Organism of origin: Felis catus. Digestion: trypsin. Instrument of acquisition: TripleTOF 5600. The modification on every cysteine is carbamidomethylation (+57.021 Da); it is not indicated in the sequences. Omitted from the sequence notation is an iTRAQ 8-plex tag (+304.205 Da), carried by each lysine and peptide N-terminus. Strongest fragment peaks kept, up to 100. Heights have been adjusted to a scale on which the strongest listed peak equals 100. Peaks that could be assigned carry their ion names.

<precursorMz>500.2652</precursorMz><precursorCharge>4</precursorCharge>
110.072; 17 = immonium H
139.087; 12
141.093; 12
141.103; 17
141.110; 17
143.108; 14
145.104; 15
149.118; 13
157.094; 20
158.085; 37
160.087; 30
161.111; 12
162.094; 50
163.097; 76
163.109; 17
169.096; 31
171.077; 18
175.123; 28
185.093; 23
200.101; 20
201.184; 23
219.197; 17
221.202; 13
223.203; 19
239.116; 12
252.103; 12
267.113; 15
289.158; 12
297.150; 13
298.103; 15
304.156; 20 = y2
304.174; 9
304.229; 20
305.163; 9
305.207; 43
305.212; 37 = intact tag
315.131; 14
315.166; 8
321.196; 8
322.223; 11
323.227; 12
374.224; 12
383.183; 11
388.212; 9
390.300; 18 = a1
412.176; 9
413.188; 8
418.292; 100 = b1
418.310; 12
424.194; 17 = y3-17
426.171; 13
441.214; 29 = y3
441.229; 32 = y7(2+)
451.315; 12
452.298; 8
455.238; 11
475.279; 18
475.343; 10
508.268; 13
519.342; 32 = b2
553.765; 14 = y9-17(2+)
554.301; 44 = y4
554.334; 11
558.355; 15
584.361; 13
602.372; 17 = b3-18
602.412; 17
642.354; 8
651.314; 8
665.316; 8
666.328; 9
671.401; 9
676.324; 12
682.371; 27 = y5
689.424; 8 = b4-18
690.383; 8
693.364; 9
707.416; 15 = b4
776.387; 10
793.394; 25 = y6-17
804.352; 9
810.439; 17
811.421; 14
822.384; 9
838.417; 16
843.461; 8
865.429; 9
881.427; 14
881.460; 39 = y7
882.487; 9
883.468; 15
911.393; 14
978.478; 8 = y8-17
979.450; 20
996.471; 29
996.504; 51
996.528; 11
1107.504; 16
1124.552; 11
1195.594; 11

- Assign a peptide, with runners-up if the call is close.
  LTTSPAQNAQQLHER
Confidence: 99%
Alternative assignments: none close

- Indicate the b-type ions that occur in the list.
  b1, b2 and b4.

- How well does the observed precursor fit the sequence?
  The theoretical m/z is 500.2722, which gives an error of -14.0 ppm.

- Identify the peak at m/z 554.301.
  m/z 554.301 corresponds to y4, i.e. the last 4 residues (LHER), charge 1+.